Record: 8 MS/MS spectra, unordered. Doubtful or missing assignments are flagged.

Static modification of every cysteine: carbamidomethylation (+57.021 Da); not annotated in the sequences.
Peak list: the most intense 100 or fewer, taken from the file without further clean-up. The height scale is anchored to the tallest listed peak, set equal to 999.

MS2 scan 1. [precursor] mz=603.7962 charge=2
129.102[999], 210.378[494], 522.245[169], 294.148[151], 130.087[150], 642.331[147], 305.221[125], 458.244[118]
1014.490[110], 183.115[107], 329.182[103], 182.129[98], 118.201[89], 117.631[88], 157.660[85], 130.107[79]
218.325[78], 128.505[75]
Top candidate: KAETAPSPMM(ox)K, 0.85; else KAETAPSPM(ox)MK, 0.05
Precursor error: -0.5 ppm; Observed mass: 1205.578 Da
Peak assignments (best match): 129.102 (y1-H2O) | 130.087 (y1-NH3) | 130.107 (y1-H2O iso1) | 182.129 (b2-H2O) | 183.115 (b2-NH3) | 294.148 (y2) | 329.182 (b3) | 458.244 (y4-CH4SO) | 522.245 (y4) | 642.331 (y6-CH4SO) | 1014.490 (y10-CH4SO)

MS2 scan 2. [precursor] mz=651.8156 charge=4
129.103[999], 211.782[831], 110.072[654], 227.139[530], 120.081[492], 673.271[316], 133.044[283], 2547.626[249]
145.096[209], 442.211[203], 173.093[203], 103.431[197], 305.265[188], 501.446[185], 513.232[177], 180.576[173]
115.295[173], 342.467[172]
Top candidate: LSKPAAATAAAVPHAGNACTACATHAN, 0.60
Observed mass: 2603.233 Da
Peak assignments: 110.072 (immonium H) | 133.044 (immonium C(cam)) | 442.211 (y4) | 513.232 (y5) | 673.271 (y6)

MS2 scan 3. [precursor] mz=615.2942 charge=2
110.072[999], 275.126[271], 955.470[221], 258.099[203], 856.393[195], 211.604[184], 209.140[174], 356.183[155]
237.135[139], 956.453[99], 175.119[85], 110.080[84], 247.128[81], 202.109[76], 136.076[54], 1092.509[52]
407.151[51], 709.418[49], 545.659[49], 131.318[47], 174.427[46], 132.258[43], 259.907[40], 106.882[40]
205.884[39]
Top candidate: HHVSPNGYYR, 0.90
Precursor error: +0.1 ppm; Observed mass: 1228.574 Da
Peak assignments: 110.072 (immonium H) | 136.076 (immonium Y) | 175.119 (y1) | 209.140 (HV-CO internal) | 237.135 (HV internal) | 247.128 (a2) | 275.126 (b2) | 356.183 (b3-H2O) | 856.393 (y7) | 955.470 (y8) | 1092.509 (y9)

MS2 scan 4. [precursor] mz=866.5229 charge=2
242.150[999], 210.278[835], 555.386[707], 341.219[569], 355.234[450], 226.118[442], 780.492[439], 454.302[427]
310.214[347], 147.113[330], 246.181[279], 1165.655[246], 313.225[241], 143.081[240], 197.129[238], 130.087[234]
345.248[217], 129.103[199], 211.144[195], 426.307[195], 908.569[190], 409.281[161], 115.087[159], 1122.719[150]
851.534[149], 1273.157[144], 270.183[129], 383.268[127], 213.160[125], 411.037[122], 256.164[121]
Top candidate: AAVVLIEQGAPQPIVVK, 0.99
Precursor error: +1.0 ppm; Observed mass: 1731.031 Da
Peak assignments: 115.087 (a2) | 129.103 (y1-H2O) | 130.087 (y1-NH3) | 143.081 (b2) | 147.113 (y1) | 211.144 (PI internal) | 213.160 (VL internal) | 226.118 (PQ internal) | 242.150 (b3) | 246.181 (y2) | 270.183 (AVV internal) | 310.214 (PIV internal) | 313.225 (a4) | 341.219 (b4) | 345.248 (y3) | 383.268 (AVVL internal) | 409.281 (PIVV internal) | 426.307 (a5) | 454.302 (b5) | 555.386 (y5) | 780.492 (y7) | 851.534 (y8) | 1165.655 (y11)

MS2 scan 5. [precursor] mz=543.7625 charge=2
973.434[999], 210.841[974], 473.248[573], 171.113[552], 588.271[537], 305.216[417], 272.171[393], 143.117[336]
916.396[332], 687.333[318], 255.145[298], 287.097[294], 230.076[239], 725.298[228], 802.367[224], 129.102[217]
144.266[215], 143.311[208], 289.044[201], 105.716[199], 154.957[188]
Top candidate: LGGGDVDSNPR, 0.99
Precursor error: +0.3 ppm; Observed mass: 1085.510 Da
Peak assignments: 143.117 (a2) | 171.113 (b2) | 230.076 (GGD internal) | 255.145 (y2-NH3) | 272.171 (y2) | 287.097 (GGGD internal) | 473.248 (y4) | 588.271 (y5) | 687.333 (y6) | 802.367 (y7) | 916.396 (y9) | 973.434 (y10)

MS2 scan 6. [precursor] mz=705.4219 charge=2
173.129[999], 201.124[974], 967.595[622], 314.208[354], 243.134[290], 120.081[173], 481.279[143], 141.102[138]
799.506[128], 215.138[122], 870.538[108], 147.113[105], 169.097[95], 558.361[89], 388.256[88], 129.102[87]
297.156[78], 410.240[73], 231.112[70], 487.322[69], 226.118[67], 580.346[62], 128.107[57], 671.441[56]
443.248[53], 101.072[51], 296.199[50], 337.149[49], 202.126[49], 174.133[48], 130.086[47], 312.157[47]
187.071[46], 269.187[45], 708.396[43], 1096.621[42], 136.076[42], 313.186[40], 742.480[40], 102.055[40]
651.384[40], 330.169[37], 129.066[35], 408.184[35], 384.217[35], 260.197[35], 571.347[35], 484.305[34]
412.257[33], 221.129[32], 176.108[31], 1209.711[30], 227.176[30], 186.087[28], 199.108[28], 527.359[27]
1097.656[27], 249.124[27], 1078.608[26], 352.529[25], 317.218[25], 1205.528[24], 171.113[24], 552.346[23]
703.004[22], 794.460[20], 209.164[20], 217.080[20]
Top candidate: SILEPAGALAVAGLK, 0.99
Precursor error: +0.2 ppm; Observed mass: 1408.829 Da
Peak assignments: 101.072 (AG-CO internal) | 102.055 (immonium E) | 129.066 (AG internal) | 129.102 (y1-H2O) | 130.086 (y1-NH3) | 141.102 (PA-CO internal) | 147.113 (y1) | 169.097 (PA internal) | 171.113 (AV internal) | 173.129 (a2) | 174.133 (a2 iso1) | 201.124 (b2) | 202.126 (b2 iso1) | 215.138 (LE-CO internal) | 226.118 (PAG internal) | 227.176 (IL internal) | 243.134 (LE internal) | 260.197 (y2) | 296.199 (b3-H2O) | 297.156 (PAGA internal) | 313.186 (AGAL internal) | 314.208 (b3) | 317.218 (y3) | 388.256 (y4) | 410.240 (PAGAL internal) | 443.248 (b4) | 481.279 (PAGALA internal) | 484.305 (y11 2+) | 487.322 (y5) | 558.361 (y6) | 671.441 (y7) | 742.480 (y8) | 799.506 (y9) | 870.538 (y10) | 967.595 (y11) | 1078.608 (y12-H2O) | 1096.621 (y12) | 1209.711 (y13)

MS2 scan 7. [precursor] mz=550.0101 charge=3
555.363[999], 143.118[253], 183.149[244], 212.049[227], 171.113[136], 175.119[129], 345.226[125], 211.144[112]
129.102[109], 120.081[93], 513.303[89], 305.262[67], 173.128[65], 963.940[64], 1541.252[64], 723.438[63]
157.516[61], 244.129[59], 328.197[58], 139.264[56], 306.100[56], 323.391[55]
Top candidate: AVDKVPLLGSIPILGR, 0.90
Precursor error: +0.1 ppm; Observed mass: 1647.008 Da
Peak assignments: 143.118 (a2) | 171.113 (b2) | 175.119 (y1) | 183.149 (PL-CO internal) | 211.144 (PL internal) | 244.129 (DK internal) | 328.197 (y3-NH3) | 345.226 (y3) | 513.303 (b5) | 555.363 (y5) | 723.438 (b7)

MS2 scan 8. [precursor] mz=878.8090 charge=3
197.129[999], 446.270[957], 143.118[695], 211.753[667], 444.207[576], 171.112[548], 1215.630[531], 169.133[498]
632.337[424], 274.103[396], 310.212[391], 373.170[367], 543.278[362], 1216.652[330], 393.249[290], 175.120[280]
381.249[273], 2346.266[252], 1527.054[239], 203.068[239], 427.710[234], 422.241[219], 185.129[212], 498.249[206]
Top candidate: AVSDAVPVPVIASGGVGGLQDLADGITR, 0.90
Precursor error: +1.0 ppm; Observed mass: 2633.405 Da
Peak assignments: 143.118 (a2) | 169.133 (VP-CO internal) | 171.112 (b2) | 175.120 (y1) | 185.129 (IA internal) | 197.129 (VP internal) | 203.068 (SD internal) | 274.103 (SDA internal) | 310.212 (PVI internal) | 373.170 (b4) | 381.249 (PVIA internal) | 393.249 (VPVP internal) | 444.207 (b5) | 446.270 (y4) | 543.278 (b6) | 632.337 (y6) | 1215.630 (y12)

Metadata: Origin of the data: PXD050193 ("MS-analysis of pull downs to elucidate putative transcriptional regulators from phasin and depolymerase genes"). Biological source: Cupriavidus necator H16. The digesting enzyme was trypsin. The data come from Q Exactive HF. Fragments with a clear isotope pattern were recalculated as singly charged ions.